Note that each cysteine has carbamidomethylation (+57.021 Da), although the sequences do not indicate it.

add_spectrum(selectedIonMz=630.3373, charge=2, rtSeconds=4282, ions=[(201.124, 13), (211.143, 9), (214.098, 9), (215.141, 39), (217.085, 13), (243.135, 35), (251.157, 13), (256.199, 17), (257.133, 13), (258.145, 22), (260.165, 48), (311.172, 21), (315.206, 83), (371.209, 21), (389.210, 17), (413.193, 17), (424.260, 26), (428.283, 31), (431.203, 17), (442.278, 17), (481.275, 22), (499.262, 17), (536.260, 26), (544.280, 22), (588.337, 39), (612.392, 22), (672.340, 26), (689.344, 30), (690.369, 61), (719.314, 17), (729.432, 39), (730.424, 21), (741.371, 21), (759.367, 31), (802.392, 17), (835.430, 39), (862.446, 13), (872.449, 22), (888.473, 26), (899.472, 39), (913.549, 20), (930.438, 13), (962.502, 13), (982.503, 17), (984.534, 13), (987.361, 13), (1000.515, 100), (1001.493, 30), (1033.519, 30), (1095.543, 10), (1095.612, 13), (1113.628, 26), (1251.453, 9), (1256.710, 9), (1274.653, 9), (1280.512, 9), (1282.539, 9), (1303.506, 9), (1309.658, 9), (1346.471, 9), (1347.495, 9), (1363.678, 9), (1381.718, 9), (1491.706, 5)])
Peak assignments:
mz,ion
215.141,a2
243.135,b2
258.145,int SIG
260.165,y2
431.203,b4
544.280,b5
588.337,y6
672.340,b6
741.371,b7-H2O
759.367,b7
872.449,b8
982.503,b10-H2O
1000.515,b10
Top candidate: LEGMLQSIGALQ
Chance of being right: 99%
Molecular formula: C54H94N14O18S; Theoretical neutral mass: 1258.6591 Da; Precursor mass error: +0.7 ppm; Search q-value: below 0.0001; From protein: Glutaredoxin-1 (glrx, A0A060W4C7); Location: 95-106; Precursor neutral mass: 1258.660 Da

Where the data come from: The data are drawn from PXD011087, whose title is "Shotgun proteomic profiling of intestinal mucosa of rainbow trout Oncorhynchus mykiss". Organism(s): Oncorhynchus mykiss. Conditions of this sample: material: posterior intestinal mucosa; treatment: Yersinia ruckeri biotype 2 (A7959-11) bath exposure; time: 3 days post exposure; extract: FASP tryptic digest. Proteins were cut into peptides with trypsin. MS instrument: TripleTOF 5600.